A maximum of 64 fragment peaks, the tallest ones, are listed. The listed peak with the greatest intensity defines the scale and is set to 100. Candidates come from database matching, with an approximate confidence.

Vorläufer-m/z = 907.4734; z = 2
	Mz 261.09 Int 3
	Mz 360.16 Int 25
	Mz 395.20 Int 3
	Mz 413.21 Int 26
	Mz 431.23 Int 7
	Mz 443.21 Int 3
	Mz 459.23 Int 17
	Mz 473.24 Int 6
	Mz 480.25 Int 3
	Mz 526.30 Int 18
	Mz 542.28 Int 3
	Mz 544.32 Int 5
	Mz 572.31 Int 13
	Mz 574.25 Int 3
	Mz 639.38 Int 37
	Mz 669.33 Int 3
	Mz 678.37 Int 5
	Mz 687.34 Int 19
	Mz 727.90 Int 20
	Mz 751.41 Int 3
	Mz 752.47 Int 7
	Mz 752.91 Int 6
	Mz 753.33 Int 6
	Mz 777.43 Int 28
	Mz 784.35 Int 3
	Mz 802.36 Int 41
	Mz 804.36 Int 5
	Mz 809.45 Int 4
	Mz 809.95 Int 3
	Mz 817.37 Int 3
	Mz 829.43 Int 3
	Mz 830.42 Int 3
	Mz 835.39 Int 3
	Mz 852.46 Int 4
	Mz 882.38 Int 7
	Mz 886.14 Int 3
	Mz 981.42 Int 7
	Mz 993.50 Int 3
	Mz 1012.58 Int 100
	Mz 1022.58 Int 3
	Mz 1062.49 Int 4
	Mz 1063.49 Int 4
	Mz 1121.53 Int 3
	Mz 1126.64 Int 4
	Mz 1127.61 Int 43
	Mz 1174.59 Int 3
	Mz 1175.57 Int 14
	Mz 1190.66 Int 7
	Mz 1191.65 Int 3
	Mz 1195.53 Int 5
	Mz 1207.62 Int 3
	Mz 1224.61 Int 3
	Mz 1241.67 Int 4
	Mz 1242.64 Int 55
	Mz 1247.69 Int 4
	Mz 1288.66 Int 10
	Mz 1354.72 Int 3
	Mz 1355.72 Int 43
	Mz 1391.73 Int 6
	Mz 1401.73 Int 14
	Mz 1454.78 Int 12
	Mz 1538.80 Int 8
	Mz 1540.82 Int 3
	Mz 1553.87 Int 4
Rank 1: MEVVLDN[Deamidated]PYILIHEK - 0.99
Modified residues: deamidation on N7 | Monoisotopic mass: 1812.9332 Da | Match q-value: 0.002
Explained peaks: 261.09 (b2), 360.16 (b3), 395.20 (y3-H2O), 413.21 (y3), 431.23 (a4), 443.21 (int VLDN[Deamidated]), 459.23 (b4), 526.30 (y4), 544.32 (a5), 572.31 (b5), 639.38 (y5), 669.33 (b6-H2O), 678.37 (y11++), 687.34 (b6), 727.90 (y12++), 752.47 (y6), 777.43 (y13++), 784.35 (b7-H2O), 802.36 (b7), 1012.58 (y8), 1062.49 (b9), 1063.49 (b9 13C), 1127.61 (y9), 1175.57 (b10), 1224.61 (y10-H2O), 1242.64 (y10), 1288.66 (b11), 1355.72 (y11), 1401.73 (b12), 1454.78 (y12), 1538.80 (b13), 1553.87 (y13)

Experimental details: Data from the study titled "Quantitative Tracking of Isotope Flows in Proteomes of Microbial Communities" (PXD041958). Proteins were digested with trypsin. Run on LTQ Orbitrap Velos, fragmented with CID.